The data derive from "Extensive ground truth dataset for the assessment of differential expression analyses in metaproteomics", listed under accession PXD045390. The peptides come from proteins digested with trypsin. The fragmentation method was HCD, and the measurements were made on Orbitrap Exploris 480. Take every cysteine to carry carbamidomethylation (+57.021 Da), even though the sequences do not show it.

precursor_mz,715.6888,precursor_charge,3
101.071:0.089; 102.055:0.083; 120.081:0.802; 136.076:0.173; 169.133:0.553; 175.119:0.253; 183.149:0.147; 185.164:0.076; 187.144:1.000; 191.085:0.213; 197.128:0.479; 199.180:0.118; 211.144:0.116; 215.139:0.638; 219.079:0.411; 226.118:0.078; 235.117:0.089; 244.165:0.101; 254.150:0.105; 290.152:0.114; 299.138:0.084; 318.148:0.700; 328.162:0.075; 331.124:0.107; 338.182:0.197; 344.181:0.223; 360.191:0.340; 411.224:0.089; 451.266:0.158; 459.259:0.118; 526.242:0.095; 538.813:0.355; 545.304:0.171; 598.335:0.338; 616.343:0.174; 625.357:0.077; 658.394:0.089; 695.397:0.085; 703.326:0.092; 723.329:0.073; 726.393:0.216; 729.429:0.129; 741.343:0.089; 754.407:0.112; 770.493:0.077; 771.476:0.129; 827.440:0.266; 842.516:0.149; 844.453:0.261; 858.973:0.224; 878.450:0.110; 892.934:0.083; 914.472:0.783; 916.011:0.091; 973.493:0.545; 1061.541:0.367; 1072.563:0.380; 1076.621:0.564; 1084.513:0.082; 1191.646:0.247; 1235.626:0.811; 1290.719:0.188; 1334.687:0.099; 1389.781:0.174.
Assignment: TLEPLAEDNTFSTQFLYR
Probability: 0.99
Other possibilities: n/a
Chemical formula: C97H145N23O32
Calculated mass: 2144.0426 Da
Matched intensity: 44%
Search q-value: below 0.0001
Observed mass: 2144.045 Da
Order not fixed by the main ion series: T1-L2, P4-A6, E7-T10
Peak labels: 101.07 Q immonium, 102.06 E immonium, 120.08 F immonium, 136.08 Y immonium, 175.12 y1, 183.15 int(PL-CO), 187.14 a2, 197.13 b2-H2O, 211.14 int(PL), 215.14 b2, 331.12 int(DNT), 338.18 y2, 344.18 b3, 411.22 int(EPLA), 451.27 y3, 598.34 y4, 625.36 b6, 726.39 y5, 827.44 y6, 892.93 y15-NH3²⁺, 914.47 y7, 1061.54 y8, 1084.51 b10
Further peaks fit a co-eluting peptide: M(ox)AVIGNGVVVDPHALIAEIGR [z=3] - 219.08 b2, 318.15 b3, 545.30 y5, 771.48 y7, 1076.62 y10, 1191.65 y11, 1290.72 y12, 1389.78 y13